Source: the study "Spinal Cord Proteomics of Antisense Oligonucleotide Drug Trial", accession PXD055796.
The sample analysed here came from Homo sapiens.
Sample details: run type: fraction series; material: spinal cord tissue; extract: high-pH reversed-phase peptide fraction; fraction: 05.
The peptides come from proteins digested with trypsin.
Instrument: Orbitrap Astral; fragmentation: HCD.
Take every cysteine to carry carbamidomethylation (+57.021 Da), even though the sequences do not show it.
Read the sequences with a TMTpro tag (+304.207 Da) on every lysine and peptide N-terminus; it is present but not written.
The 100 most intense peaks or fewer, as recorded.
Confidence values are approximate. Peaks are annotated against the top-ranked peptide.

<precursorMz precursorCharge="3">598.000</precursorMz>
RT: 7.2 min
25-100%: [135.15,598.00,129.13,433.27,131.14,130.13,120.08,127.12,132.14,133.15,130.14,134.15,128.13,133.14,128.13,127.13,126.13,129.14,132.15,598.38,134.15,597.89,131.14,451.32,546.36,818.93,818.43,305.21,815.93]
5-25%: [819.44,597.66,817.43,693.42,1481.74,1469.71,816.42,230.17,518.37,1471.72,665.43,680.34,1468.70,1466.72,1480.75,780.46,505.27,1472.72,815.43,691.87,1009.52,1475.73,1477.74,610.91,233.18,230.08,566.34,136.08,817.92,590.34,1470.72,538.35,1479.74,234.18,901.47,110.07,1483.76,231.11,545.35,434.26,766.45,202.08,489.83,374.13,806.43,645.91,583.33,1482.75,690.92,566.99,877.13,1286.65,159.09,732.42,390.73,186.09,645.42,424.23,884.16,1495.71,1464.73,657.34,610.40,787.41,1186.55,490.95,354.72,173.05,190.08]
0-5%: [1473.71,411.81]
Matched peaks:
  451.32 y1
  433.27 b1
  546.36 b2
  693.42 b3
  780.46 b4
  1009.52 b6
  766.45 y4-NH3
  518.37 a2
  665.43 a3
  598.00 prec 3+
  374.13 int(SNDG)
  120.08 Imm-F
  305.21 intact tag
  126.13 reporter ion
  127.12 reporter ion
  127.13 reporter ion
  128.13 reporter ion
  128.13 reporter ion
  129.13 reporter ion
  129.14 reporter ion
  130.13 reporter ion
  130.14 reporter ion
  131.14 reporter ion
  131.14 reporter ion
  132.14 reporter ion
  132.15 reporter ion
  133.14 reporter ion
  133.15 reporter ion
  134.15 reporter ion
  134.15 reporter ion
  135.15 reporter ion
Proposed peptide: QIFSNDGQFK (0.99)
Modified residues: only the fixed ones
Chemical formula: C69[13C]14H128N16[15N]4O23
Calculated monoisotopic mass: 1790.9812 Da
Backbone bonds with an ion: 6 of 9
Residues whose order the peaks leave open: N5-D6, G7-F9